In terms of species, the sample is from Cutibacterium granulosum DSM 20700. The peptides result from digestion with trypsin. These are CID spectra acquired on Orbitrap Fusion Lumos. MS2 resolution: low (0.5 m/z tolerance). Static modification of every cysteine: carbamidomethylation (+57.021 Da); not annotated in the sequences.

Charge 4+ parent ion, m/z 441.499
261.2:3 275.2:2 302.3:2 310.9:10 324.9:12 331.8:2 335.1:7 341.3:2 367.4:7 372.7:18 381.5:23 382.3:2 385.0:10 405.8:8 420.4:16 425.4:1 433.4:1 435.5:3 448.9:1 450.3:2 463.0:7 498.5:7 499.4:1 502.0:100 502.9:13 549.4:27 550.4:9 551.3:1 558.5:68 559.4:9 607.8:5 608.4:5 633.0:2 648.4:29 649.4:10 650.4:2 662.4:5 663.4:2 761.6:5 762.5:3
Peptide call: AVHAAVVLYAIHQQSR
Reliability: 90%
Matched intensity: 79%; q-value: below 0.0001; Precursor neutral mass: 1761.967 Da; Order not fixed by the main ion series: A1-A5, I11-R16
Explained peaks: 385.0: y6^2, 420.4: y7^2, 502.0: y8^2, 335.1: y8^3, 558.5: y9^2, 607.8: y10^2, 405.8: y10^3, 450.3: b5, 549.4: b6, 648.4: b7, 324.9: b7^2, 761.6: b8, 381.5: b8^2, 463.0: b9^2, 498.5: b10^2, 550.4: b6 isotope, 649.4: b7 isotope, 762.5: b8 isotope